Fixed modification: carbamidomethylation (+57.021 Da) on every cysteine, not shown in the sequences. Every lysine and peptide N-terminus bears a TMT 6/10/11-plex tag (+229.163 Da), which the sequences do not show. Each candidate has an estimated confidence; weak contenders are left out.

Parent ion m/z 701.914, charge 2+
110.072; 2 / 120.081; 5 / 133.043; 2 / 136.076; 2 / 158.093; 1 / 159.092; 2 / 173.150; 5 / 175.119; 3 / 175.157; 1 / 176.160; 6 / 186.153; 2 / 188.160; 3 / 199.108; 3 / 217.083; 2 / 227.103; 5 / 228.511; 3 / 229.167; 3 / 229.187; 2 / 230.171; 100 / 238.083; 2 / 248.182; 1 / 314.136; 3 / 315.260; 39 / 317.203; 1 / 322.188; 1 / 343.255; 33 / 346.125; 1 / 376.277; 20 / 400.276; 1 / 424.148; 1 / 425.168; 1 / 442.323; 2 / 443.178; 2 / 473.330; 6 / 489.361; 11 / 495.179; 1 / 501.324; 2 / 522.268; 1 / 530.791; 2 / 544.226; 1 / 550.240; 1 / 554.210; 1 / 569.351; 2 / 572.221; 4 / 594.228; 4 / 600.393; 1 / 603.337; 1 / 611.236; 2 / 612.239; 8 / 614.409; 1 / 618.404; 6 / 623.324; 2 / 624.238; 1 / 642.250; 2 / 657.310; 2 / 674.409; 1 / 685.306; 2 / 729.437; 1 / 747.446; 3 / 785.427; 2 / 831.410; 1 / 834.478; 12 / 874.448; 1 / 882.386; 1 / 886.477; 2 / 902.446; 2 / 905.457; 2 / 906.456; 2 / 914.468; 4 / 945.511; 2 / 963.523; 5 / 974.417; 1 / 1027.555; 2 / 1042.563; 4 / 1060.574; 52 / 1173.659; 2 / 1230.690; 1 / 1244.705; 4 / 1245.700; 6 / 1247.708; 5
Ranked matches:
* IPESEELK | 99%
Mods: only the fixed ones
Explained intensity: 73%
Bond coverage: 7 of 7
From protein: Protein DOP1 (DOP1, Q03921)
Protein positions: 632-639
Organism: Saccharomyces cerevisiae
Measured neutral mass: 1401.813 Da
What each peak is: int. PE-CO = 199.108, int. ES = 217.083, int. PE = 227.103, tag ion = 230.171, int. PES = 314.136, a(1) = 315.260, b(1) = 343.255, int. ESE = 346.125, y(1) = 376.277, int. PESE = 443.178, y(2) = 489.361, y(7)++ = 530.791, b(3) = 569.351, int. PESEE = 572.221, y(3)-H2O = 600.393, y(3) = 618.404, int. PESEEL = 685.306, y(4)-H2O = 729.437, y(4) = 747.446, b(5) = 785.427, y(5) = 834.478, a(6) = 886.477, b(6) = 914.468, y(6)-H2O = 945.511, y(6) = 963.523, b(7) = 1027.555, y(7)-H2O = 1042.563, y(7) = 1060.574

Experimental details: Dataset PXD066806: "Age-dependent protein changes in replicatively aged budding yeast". The analysed material came from Saccharomyces cerevisiae. Nuclei isolated with a kit, bead-beaten in urea buffer, reduced, alkylated, methanol/chloroform precipitated, trypsin digested, C18 desalted, TMT labelled and pooled; nano C18 LC, 2 h gradient, Q Exactive HF-X, HCD MS2. Experimental condition: strain: BY4743 (diploid); material: isolated nuclei. Digested with trypsin.